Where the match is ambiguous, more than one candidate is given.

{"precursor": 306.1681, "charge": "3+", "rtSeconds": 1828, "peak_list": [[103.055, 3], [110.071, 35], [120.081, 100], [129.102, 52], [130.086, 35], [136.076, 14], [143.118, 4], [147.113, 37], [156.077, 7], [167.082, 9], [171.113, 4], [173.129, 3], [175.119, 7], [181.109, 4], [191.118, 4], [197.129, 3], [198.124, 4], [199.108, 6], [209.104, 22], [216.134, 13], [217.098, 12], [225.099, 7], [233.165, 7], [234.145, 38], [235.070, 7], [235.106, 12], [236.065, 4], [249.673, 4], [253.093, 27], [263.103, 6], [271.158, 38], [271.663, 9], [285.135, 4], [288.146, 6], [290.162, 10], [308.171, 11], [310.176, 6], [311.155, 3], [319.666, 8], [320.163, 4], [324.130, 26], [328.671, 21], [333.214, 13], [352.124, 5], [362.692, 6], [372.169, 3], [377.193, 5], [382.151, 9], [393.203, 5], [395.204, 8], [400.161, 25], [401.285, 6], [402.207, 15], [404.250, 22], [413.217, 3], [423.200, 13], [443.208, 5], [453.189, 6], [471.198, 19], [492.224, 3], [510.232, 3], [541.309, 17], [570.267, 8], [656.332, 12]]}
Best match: LFDHAVSK (confident)
Share of listed intensity explained: 78%
Backbone bonds with an ion: 7 of 7
Organism: Homo sapiens
Order taken from the database: none
Peak annotations: 110.071 Imm-H; 120.081 Imm-F; 129.102 y1-H2O; 130.086 y1-NH3; 143.118 internal AV-CO; 147.113 y1; 171.113 internal AV; 181.109 y5+++; 209.104 internal HA; 216.134 y2-H2O; 225.099 internal DH-CO; 233.165 a2; 234.145 y2; 235.106 internal FD-CO; 253.093 internal DH; 263.103 internal FD; 271.158 y5++; 308.171 internal HAV; 319.666 y6-H2O++; 324.130 internal DHA; 328.671 y6++; 333.214 y3; 393.203 y7-H2O++; 395.204 internal HAVS; 400.161 internal FDH; 402.207 y7++; 404.250 y4; 423.200 internal DHAV; 471.198 internal FDHA; 541.309 y5; 656.332 y6

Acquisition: The study covers Homo sapiens and Mus musculus. Recorded for this sample: material: pancreatic islets. For digestion, trypsin was used. Tandem mass spectra were obtained on Q Exactive by means of HCD fragmentation.